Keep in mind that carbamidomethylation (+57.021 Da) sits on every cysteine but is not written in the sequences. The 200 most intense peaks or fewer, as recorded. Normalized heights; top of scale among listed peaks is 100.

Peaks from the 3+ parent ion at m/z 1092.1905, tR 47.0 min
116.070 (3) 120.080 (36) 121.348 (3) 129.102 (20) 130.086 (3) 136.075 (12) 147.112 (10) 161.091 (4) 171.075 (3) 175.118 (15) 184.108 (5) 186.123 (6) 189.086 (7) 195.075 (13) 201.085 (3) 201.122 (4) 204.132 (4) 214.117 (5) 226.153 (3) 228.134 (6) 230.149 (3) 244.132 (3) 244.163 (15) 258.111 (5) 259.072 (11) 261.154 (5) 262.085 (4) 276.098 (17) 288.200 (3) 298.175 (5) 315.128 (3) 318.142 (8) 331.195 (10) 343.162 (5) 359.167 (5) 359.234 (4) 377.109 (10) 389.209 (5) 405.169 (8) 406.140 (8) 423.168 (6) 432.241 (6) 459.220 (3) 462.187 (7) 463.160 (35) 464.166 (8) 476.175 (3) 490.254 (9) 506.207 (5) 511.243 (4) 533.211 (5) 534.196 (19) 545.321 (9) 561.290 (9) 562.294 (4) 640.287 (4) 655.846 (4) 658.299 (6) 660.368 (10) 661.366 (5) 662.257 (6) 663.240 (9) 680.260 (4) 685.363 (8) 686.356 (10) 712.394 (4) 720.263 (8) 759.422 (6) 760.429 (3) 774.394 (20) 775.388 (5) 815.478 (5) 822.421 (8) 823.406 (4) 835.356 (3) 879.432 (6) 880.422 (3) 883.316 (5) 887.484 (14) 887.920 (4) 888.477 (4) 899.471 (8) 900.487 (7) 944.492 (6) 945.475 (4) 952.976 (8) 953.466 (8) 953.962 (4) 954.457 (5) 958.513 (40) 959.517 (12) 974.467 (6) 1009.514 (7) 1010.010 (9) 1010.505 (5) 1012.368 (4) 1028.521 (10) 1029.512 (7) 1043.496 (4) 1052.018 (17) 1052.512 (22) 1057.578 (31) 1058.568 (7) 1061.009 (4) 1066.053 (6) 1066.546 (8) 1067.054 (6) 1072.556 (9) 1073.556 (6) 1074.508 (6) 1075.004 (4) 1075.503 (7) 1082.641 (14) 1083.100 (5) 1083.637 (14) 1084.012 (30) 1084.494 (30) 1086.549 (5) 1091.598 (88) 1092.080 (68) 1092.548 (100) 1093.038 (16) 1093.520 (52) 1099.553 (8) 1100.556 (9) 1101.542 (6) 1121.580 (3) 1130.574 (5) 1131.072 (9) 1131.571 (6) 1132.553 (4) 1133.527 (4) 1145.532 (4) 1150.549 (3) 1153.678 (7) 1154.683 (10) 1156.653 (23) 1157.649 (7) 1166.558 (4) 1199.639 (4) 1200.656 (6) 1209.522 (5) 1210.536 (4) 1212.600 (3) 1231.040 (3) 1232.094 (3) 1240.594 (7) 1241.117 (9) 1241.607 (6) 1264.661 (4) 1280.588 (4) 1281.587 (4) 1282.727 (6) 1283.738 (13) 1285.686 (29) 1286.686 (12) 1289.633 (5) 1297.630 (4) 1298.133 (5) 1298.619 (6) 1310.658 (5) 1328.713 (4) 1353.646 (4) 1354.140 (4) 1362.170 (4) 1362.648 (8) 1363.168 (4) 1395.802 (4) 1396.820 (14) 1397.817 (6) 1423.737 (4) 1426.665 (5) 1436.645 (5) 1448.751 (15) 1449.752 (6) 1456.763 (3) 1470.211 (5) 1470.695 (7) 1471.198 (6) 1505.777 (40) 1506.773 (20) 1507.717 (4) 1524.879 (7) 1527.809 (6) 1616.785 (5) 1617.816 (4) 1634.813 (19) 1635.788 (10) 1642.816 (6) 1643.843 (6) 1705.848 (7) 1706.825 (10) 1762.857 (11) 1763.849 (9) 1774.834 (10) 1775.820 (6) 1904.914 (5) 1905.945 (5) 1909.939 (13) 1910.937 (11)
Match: STFSEENGYELIFDDAQQKQENQLTAIR [90%]
PTMs: none
Calculated mass: 3273.5426 Da
Precursor error: +2.2 ppm
Matched intensity: 14%
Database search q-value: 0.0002
Observed mass: 3273.550 Da
Order taken from the database: S1-T2, N7-Y9, Q20-E21, N22-T25
Peak annotations:
- Imm-F, 120.080
- y1, 175.118
- Imm-Y, 136.075
- y17²⁺ M+1, 1010.010
- y19²⁺ M+1, 1131.072
- y9, 1072.556
- y16²⁺, 952.976
- y18²⁺ M+1, 1066.546
- b3-H2O, 318.142
- b4-H2O, 405.169
- y17²⁺, 1009.514
- b2, 189.086
- y18²⁺ M+2, 1067.054
- y18²⁺, 1066.053
- y10, 1200.656
- y15²⁺, 879.432
- y9 M+1, 1073.556
- y14, 1642.816
- y19²⁺ M+2, 1131.571
- y13, 1527.809
- y19²⁺, 1130.574
- y22²⁺ M+1, 1298.133
- y7, 815.478
- y17²⁺ M+2, 1010.505
- y25²⁺, 1470.211
- y24²⁺, 1426.665
- y16, 1904.914
- y22²⁺, 1297.630
- y3, 359.234
- a2, 161.091
- y11, 1328.713
- y23²⁺, 1362.170
- y23-NH3²⁺ M+1, 1354.140
- y11-H2O²⁺, 655.846
- y23-NH3²⁺, 1353.646
- y12, 1456.763
- y2, 288.200
- b2-H2O, 171.075
- y19-H2O²⁺, 1121.580
- y21-NH3²⁺, 1232.094
Likely interfering peptide: QM[Oxidation]FGAEGYEVVAINDLTSPK (2+, m/z 1093.03): y1 147.112, y2 244.163, b2 276.098, y3 331.195, b3 423.168, y4 432.241, y7 774.394, y9 958.513, y10 1057.578, y11 1156.653, y12 1285.686, y13 1448.751, y14 1505.777, y15 1634.813, y16 1705.848, y18 1909.939

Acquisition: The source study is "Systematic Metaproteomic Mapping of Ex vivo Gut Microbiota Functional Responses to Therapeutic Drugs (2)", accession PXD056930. The sample: organism: human gut metagenome; material: feces (ex vivo cultured gut microbiota). Enzyme: trypsin. The peptide ions were fragmented by HCD; the mass spectrometer was Orbitrap Exploris 480.